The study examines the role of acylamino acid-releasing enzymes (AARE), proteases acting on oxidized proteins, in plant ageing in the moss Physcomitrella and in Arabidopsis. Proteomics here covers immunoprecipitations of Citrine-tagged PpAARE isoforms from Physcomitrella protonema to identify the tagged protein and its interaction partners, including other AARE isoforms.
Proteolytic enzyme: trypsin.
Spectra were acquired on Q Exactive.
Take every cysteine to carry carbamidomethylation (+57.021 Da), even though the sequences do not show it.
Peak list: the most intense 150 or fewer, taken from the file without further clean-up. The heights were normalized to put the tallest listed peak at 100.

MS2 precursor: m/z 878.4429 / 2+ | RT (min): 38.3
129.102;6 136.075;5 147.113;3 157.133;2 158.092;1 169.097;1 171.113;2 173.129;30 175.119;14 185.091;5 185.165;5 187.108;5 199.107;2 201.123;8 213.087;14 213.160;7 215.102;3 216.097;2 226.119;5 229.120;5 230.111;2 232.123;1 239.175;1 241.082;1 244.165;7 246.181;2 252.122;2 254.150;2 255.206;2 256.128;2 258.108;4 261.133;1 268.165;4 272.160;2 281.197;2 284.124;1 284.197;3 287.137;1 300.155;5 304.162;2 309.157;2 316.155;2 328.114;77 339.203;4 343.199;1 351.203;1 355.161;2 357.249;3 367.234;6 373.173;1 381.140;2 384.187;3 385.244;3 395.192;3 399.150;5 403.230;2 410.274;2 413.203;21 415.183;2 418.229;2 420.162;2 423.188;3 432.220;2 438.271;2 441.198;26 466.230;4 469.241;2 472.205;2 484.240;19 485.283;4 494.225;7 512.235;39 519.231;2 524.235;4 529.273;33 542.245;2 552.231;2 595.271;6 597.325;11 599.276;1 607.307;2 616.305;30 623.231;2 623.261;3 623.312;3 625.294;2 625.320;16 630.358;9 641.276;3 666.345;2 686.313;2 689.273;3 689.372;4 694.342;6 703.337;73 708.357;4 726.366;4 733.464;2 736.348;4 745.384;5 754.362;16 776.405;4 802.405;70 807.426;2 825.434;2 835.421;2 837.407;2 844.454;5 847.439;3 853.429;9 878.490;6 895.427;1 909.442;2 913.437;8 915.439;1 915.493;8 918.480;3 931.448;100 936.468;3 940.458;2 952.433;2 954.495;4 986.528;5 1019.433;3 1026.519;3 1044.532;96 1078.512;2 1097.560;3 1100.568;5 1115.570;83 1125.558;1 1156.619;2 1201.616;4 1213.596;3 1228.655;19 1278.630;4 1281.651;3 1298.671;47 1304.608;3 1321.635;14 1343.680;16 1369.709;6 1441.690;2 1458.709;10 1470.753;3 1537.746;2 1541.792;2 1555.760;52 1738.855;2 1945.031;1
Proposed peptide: TVPDDLALEVSSPGAER [0.99]
Mods: none; Molecular formula: C74H122N20O29; Precursor error: +1.5 ppm; Explained intensity: 69%; Observed mass: 1754.871 Da; Order not shown by the fragments: T1-V2, G14-A15
Matched peaks:
931.448,y9
1044.532,y10
1115.570,y11
328.114,PDD internal
703.337,y7
802.405,y8
1555.760,y15
512.235,PDDLA internal
529.273,y5
616.305,y6
173.129,a2
441.198,PDDL internal
413.203,b4
1228.655,y12
1343.680,y13
625.320,PDDLAL internal
175.119,y1
213.087,PD internal
1458.709,y14
913.437,y9-H2O
201.123,b2
694.342,b7-H2O
185.091,SP internal
187.108,VS internal
300.155,DLA internal
226.119,PGA internal
229.120,DL internal
466.230,y9^2
258.108,GAE internal
1026.519,y10-H2O
1097.560,y11-H2O
395.192,b4-H2O
936.468,b9-H2O
415.183,DDLA internal
432.220,y4
304.162,y2
1441.690,y14-NH3
807.426,b8-H2O
1537.746,y15-H2O
355.161,PGAE internal
686.313,y7-NH3
825.434,b8
158.092,y1-NH3
169.097,VS-H2O internal
599.276,y6-NH3
287.137,y2-NH3